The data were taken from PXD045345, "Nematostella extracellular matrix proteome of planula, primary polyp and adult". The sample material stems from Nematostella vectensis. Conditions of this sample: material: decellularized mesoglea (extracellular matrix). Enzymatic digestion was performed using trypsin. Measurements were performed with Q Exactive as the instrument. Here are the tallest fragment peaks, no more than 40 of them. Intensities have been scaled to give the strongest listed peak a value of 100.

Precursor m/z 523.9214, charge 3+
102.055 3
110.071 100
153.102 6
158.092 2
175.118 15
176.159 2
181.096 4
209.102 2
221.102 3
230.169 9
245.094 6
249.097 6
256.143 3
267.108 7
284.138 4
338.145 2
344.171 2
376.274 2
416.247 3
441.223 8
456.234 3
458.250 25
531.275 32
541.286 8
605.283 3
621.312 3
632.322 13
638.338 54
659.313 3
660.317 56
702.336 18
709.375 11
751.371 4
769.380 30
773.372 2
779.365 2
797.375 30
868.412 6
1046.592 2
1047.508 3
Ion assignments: [(175.118, "y1"), (458.250, "y3"), (605.283, "y4"), (702.336, "y5"), (773.372, "y6"), (416.247, "b1"), (531.275, "b2"), (660.317, "b3"), (797.375, "b4"), (868.412, "b5"), (158.092, "y1-NH3"), (344.171, "y2-NH3"), (441.223, "y3-NH3"), (541.286, "y4-CH4SO"), (638.338, "y5-CH4SO"), (709.375, "y6-CH4SO"), (779.365, "b4-H2O"), (632.322, "a3"), (769.380, "a4"), (209.102, "internal HA"), (245.094, "internal PM[Oxidation]"), (249.097, "internal EH-H2O"), (256.143, "internal PW-CO"), (267.108, "internal EH"), (284.138, "internal PW"), (338.145, "internal EHA"), (102.055, "E immonium"), (110.071, "H immonium"), (230.169, "whole tag")]
Putative peptide: [TMT6plex]-WDEHAPM[Oxidation]PWR
ID confidence: 99%
Competing matches: nothing close
Modifications: a TMT 6/10/11-plex tag on the N-terminus and oxidation on M7; Calculated mass: 1568.7397 Da; Intensity explained: 93%; Taxon: Nematostella vectensis